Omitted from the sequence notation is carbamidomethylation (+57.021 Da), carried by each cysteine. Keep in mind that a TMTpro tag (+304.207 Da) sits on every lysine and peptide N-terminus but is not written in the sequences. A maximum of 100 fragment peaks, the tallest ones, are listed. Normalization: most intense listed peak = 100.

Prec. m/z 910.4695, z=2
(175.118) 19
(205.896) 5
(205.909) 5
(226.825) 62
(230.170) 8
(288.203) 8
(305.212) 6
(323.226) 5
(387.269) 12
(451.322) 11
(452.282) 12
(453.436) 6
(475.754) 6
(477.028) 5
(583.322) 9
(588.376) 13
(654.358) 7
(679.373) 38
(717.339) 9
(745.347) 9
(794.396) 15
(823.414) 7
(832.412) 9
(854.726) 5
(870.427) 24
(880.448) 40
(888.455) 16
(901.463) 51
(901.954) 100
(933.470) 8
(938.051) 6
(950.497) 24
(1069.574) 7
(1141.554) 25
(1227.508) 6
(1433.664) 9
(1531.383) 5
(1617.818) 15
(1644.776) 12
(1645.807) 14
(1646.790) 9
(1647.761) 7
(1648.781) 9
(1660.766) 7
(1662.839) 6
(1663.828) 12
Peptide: FMATDRDYEVLR 0.99
PTMs: only the fixed ones
Intensity explained: 59%
Backbone bonds with an ion: 9 of 11
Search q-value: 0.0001
Neutral mass: 1818.924 Da
Residues whose order the peaks leave open: T4-D5, Y8-E9
Fragment ions: 175.118 (y1), 288.203 (y2), 387.269 (y3), 679.373 (y5), 794.396 (y6), 950.497 (y7), 475.754 (y7^2), 452.282 (b1), 583.322 (b2), 654.358 (b3), 870.427 (b5), 1141.554 (b7), 1433.664 (b9), 717.339 (b9^2), 1645.807 (b11), 823.414 (b11^2), 933.470 (y7-NH3), 1617.818 (a11), 901.463 (p-H2O^2), 901.954 (p-NH3^2), 305.212 (cleaved tag)

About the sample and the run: Sample source (organism): Bdellovibrio bacteriovorus HD100. The sample: strain: HD100 and K-12 MG1655; material: cell pellet; genotype: wild type; medium: Ca/HEPES buffer. Digestion protease: trypsin. The peptides were measured on Orbitrap Fusion Lumos.